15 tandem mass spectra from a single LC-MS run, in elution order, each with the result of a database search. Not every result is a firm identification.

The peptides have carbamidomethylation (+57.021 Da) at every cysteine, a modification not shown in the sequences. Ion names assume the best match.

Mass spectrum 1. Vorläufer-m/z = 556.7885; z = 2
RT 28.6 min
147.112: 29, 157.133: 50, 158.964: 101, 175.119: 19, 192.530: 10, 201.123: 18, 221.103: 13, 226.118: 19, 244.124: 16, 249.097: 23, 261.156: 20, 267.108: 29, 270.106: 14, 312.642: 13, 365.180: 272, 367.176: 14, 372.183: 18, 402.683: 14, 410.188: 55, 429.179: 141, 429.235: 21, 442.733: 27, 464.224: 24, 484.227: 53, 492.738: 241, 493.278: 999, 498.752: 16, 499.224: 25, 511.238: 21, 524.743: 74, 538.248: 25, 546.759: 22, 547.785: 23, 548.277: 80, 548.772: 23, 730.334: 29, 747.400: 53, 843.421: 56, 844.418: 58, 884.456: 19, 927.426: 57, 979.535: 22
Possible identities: unknown
Observed mass: 1111.562 Da

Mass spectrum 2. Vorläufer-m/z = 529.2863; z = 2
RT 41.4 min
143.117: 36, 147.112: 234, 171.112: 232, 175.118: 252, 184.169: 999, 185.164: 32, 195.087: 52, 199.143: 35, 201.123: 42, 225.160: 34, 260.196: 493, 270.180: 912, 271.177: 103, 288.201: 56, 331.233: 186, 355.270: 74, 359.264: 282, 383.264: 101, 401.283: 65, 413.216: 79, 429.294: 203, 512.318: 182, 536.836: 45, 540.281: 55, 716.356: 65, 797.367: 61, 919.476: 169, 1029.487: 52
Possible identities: no peptide assigned
Observed mass: 1056.558 Da

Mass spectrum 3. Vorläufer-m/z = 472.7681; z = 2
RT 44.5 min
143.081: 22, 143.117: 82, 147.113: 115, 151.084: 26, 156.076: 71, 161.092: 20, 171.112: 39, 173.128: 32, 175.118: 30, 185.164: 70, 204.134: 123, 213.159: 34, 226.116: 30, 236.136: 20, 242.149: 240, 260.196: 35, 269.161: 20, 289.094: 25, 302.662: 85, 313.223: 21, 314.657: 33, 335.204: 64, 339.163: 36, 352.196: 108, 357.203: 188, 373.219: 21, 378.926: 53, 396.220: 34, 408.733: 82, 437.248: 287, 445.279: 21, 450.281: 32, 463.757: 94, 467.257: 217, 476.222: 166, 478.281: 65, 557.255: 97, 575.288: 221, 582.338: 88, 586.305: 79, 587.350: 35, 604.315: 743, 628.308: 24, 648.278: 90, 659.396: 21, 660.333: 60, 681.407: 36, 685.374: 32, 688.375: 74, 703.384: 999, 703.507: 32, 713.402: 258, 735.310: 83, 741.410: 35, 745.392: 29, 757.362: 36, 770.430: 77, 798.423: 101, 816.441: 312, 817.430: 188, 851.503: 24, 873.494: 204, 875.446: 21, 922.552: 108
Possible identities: no confident match
Observed mass: 943.522 Da

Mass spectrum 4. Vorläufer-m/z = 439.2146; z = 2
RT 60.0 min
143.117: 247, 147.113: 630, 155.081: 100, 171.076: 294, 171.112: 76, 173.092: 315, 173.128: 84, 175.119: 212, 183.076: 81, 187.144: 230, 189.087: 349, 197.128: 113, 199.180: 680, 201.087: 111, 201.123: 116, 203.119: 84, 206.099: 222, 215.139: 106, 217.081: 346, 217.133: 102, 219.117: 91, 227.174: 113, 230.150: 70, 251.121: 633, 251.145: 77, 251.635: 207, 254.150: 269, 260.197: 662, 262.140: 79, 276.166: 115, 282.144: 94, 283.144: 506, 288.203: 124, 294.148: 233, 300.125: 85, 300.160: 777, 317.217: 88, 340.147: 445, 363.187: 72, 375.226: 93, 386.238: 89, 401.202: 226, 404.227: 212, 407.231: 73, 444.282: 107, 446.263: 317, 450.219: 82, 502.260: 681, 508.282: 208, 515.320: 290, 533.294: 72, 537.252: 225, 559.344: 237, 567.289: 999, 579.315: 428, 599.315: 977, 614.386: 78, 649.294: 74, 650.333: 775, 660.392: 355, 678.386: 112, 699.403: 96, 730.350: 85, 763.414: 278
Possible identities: none found
Observed mass: 876.415 Da

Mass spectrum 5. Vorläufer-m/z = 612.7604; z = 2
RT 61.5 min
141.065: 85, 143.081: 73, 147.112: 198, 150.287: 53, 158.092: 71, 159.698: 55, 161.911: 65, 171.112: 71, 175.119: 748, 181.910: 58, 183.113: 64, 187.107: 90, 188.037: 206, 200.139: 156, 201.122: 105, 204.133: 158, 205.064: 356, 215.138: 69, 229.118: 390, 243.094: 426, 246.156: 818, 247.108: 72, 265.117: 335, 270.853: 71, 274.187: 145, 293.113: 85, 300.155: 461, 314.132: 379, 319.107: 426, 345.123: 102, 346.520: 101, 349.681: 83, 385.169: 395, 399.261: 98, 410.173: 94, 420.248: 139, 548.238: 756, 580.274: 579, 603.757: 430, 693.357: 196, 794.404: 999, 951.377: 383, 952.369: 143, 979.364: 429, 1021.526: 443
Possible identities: no confident match
Observed mass: 1223.506 Da
Seems to contain ions of: GM[+15.9949]NITICTTAK, charge 2, m/z 613.30; its peaks: 147.11 y1+, 205.06 b2+, 319.11 b3+, 420.25 y4+, 580.27 y5+, 693.36 y6+, 794.40 y7+

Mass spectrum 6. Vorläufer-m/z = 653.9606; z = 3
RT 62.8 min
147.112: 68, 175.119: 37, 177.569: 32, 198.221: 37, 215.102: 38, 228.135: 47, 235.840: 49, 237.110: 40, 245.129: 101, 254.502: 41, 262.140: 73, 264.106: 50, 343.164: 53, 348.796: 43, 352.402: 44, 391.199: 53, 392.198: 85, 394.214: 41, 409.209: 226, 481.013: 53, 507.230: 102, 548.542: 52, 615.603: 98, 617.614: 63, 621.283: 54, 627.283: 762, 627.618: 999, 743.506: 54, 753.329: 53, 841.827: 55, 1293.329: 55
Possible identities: unidentified
Observed mass: 1958.860 Da

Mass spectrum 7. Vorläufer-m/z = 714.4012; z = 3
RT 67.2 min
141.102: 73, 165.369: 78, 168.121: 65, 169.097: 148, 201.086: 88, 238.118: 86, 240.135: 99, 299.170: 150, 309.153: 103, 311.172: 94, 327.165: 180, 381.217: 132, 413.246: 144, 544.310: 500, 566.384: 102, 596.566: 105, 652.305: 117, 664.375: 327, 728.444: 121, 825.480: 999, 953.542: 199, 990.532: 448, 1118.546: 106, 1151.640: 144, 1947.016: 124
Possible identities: no reliable match
Observed mass: 2140.182 Da

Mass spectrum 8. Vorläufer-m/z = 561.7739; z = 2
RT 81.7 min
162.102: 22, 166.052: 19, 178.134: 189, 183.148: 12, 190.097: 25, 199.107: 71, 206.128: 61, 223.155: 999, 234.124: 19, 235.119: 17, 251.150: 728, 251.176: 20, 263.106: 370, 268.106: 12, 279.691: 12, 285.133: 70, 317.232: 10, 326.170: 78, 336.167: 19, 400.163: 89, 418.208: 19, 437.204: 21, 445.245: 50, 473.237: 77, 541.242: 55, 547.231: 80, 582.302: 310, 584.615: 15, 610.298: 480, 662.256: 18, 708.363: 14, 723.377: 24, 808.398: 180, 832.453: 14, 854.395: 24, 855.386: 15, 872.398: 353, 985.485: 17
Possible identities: unidentified
Observed mass: 1121.533 Da

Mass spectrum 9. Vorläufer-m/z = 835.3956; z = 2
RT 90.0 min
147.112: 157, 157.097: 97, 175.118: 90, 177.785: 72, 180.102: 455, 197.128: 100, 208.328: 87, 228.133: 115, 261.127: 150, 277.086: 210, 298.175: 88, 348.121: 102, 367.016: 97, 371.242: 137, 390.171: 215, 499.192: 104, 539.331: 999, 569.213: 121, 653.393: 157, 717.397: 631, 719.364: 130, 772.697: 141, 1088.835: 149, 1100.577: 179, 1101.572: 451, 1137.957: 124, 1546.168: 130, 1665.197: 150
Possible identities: unidentified
Observed mass: 1668.777 Da

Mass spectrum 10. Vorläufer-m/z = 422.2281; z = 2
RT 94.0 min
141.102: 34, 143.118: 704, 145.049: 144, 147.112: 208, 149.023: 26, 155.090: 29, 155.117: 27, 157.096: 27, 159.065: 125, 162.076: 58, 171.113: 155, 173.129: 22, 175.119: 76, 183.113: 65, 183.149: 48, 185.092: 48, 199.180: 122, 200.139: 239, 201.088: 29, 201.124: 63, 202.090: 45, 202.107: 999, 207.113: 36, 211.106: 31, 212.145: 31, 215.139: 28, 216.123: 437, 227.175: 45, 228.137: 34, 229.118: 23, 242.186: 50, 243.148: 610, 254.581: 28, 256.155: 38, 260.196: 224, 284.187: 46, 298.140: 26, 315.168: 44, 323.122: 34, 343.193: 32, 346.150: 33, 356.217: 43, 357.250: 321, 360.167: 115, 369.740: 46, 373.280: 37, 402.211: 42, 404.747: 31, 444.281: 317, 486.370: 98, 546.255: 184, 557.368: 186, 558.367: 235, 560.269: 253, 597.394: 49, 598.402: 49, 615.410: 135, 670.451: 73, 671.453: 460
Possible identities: unidentified
Observed mass: 842.442 Da

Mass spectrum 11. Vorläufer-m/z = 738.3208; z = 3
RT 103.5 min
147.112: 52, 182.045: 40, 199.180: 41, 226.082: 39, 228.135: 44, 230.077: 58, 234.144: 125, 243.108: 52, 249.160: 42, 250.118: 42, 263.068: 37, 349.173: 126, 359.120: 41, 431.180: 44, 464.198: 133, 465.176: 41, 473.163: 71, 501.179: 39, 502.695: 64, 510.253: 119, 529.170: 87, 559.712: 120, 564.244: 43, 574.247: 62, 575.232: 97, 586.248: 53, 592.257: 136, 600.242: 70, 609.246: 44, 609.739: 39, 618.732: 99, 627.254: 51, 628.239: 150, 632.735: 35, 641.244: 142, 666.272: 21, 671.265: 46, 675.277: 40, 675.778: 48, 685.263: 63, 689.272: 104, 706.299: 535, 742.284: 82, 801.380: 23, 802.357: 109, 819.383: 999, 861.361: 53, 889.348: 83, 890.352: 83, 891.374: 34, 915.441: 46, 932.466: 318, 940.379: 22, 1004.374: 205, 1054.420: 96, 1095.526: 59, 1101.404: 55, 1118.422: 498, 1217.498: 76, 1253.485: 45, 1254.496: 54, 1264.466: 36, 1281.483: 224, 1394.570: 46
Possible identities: unidentified
Observed mass: 2211.941 Da

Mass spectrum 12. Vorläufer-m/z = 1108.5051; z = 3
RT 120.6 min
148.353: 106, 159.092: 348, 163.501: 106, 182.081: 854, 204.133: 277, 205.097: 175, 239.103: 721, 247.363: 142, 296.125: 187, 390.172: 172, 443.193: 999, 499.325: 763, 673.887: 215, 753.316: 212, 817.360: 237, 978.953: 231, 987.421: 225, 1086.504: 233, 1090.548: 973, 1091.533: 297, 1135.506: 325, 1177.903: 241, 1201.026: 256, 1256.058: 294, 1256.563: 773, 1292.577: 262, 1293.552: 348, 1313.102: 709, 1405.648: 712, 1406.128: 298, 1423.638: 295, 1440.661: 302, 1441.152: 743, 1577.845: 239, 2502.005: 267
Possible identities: unassigned
Observed mass: 3322.493 Da

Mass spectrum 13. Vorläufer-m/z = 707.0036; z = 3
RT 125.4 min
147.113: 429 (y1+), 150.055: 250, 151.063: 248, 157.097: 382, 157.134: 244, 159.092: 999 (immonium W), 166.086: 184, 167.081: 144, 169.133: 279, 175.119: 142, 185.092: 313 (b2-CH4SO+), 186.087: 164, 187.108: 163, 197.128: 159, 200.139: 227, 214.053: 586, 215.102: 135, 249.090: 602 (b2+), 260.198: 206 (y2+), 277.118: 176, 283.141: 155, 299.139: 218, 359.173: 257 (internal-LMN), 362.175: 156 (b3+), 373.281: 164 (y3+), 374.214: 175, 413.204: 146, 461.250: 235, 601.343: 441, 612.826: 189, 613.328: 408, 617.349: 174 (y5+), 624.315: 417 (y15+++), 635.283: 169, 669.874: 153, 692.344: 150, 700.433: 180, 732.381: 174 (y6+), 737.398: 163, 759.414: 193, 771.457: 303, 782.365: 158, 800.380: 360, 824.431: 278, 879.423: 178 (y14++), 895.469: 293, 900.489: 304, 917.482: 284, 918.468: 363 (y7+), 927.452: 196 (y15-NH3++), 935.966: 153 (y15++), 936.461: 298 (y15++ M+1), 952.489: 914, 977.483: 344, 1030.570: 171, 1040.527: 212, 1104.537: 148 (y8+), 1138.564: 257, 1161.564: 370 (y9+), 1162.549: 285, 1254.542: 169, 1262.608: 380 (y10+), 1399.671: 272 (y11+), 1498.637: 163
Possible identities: {"TM[+15.9949]LMNIHTGWWDEDLLK": 0.70, "TM[+15.9949]LMNIHTGWWDDELLK": 0.30}
More than one peptide fits the precursor and some of the fragments.
Observed mass: 2117.989 Da

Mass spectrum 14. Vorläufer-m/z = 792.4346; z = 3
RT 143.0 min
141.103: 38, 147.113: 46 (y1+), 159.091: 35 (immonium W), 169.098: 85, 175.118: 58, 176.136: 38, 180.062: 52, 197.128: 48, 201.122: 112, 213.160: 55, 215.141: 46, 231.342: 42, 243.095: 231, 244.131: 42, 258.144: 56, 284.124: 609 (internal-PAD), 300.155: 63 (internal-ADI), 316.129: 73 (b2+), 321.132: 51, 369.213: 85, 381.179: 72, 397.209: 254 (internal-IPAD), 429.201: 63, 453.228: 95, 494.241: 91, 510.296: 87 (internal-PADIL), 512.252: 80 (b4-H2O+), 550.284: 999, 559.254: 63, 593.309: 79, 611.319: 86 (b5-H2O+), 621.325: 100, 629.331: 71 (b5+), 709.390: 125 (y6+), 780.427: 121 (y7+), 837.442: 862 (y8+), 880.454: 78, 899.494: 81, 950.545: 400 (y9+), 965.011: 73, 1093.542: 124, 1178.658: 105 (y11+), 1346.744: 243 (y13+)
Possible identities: {"EWLTVSSIIPADILGAYNATIK": 0.90}
Calculated mass: 2374.2784 Da
Protein: Uncharacterized protein (B9G79_07400, A0A1Z3N7F8)
Location: 189-210
Observed mass: 2374.282 Da
Order taken from the database: E1-W2, L3-V5, S6-I9, P10-A11, D12-I13, Y17-I21

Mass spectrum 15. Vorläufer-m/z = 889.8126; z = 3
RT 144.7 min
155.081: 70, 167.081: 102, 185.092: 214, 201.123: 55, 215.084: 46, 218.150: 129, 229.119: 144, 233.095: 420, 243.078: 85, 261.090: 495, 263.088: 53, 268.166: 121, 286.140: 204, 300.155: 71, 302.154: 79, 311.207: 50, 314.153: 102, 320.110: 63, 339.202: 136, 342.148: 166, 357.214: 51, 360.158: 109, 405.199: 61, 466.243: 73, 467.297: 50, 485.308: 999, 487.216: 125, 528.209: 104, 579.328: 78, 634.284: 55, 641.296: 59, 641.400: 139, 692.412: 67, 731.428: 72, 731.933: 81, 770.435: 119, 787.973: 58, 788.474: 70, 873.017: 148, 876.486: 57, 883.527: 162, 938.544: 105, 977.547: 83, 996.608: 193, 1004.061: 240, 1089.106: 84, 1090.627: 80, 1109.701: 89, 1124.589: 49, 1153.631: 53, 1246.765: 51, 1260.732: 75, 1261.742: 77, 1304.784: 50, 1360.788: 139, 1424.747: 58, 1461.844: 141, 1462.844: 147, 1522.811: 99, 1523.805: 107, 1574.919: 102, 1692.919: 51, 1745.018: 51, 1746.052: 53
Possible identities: unassigned
Observed mass: 2666.416 Da

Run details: The sample: organism: Bdellovibrio bacteriovorus; material: cells; extract: whole cell extract; method: Q Exactive, HCD, 120 min gradient. The protease here was trypsin. Frag. method: HCD.